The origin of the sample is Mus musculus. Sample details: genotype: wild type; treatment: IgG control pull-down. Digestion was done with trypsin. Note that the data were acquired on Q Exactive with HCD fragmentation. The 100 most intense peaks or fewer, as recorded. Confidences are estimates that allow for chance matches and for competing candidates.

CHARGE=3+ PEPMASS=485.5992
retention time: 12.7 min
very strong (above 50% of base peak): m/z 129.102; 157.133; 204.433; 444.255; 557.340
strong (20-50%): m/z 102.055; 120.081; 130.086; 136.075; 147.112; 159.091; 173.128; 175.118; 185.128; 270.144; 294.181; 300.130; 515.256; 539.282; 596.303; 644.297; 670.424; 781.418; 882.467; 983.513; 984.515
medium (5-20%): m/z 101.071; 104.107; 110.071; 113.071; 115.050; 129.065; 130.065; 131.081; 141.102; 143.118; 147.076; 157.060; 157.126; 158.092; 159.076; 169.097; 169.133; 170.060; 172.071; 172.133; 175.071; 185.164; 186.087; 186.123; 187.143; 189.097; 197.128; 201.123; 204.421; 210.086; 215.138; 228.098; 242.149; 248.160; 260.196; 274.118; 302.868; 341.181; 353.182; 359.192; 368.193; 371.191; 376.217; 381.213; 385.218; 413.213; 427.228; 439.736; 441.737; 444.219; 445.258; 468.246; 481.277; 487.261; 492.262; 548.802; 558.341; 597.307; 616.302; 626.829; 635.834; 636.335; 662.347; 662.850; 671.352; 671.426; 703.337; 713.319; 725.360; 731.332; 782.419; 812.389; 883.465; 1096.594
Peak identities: a2 157.133; y1-H2O 129.102; y6 596.303; b2 185.128; y9 983.513; y1 147.112; y5²⁺ 270.144; imm(F) 120.081; y5 539.282; y1-NH3 130.086; y8 882.467; y7 781.418; y9 isotope 984.515; y2 294.181; y12²⁺ 635.834; y8 isotope 883.465; y4 468.246; y6 isotope 597.307; y9²⁺ 492.262; y13²⁺ 671.352; y7 isotope 782.419; y12²⁺ isotope 636.335; y8²⁺ 441.737; y10²⁺ 548.802; b4 359.192; y10 1096.594; y3 381.213; b4-H2O 341.181; y12-H2O²⁺ 626.829; y13-H2O²⁺ 662.347; y13-H2O²⁺ isotope 662.850
Best hit: LASSLTTK[+57.0215]GASSFK (prob. 0.90)
PTMs: carbamidomethylation on K8
Monoisotopic mass: 1453.7777 Da
Precursor mass error: -1.3 ppm
Explained intensity: 43%
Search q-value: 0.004
Protein: Cytochrome b-c1 complex subunit 2, mitochondrial (Uqcrc2, Q9DB77)
Species: Mus musculus
Order not shown by the fragments: none